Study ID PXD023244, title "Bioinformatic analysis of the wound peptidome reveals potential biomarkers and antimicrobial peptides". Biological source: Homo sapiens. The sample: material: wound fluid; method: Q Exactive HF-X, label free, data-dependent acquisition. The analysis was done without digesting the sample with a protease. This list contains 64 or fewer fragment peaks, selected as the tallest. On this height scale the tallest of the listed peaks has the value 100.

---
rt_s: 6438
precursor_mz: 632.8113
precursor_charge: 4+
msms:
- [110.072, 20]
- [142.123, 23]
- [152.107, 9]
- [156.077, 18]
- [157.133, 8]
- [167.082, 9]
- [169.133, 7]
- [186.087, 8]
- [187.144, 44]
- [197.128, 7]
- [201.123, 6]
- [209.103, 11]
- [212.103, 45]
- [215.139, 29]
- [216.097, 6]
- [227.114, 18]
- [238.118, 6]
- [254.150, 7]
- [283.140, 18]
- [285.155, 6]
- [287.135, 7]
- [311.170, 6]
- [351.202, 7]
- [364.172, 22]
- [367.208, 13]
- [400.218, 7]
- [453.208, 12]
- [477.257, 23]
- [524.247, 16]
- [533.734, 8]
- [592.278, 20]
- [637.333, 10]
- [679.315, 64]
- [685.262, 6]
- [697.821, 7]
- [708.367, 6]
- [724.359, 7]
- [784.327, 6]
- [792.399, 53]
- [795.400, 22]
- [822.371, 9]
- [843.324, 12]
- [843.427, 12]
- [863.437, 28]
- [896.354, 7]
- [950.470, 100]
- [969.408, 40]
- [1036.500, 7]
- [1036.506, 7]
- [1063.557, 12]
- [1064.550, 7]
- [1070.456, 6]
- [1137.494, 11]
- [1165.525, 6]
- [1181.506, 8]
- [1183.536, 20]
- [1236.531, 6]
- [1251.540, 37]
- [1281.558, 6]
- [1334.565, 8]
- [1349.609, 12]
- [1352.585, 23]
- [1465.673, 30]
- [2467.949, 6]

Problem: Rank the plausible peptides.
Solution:
#1 LTNAVAHVDDM(ox)PNALSALSDLHAH | firm

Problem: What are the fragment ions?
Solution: H immonium (110.072); y1 (156.077); internal NA (186.087); a2 (187.144); b2-H2O (197.128); internal LS (201.123); y2-H2O (209.103); internal PN (212.103); b2 (215.139); internal TN (216.097); y2 (227.114); internal PNA (283.140); internal NAV (285.155); internal TNA (287.135); b3-H2O (311.170); y3 (364.172); b4 (400.218); internal SDLH (453.208); y4 (477.257); y5 (592.278); y6 (679.315); b13++ (697.821); y7 (792.399); y8 (863.437); y9 (950.470); b10 (1036.506); y10 (1063.557); b11-H2O (1165.525); b11 (1183.536); b14 (1465.673)

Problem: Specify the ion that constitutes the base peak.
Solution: You are looking at y9 at m/z 950.470, which corresponds to the last 9 residues (SALSDLHAH), charge 1+.

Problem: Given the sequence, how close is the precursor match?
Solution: Against the calculated m/z of 632.8104, the error is +1.4 ppm.

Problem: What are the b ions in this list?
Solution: b2, b4, b10, b11, b13 and b14.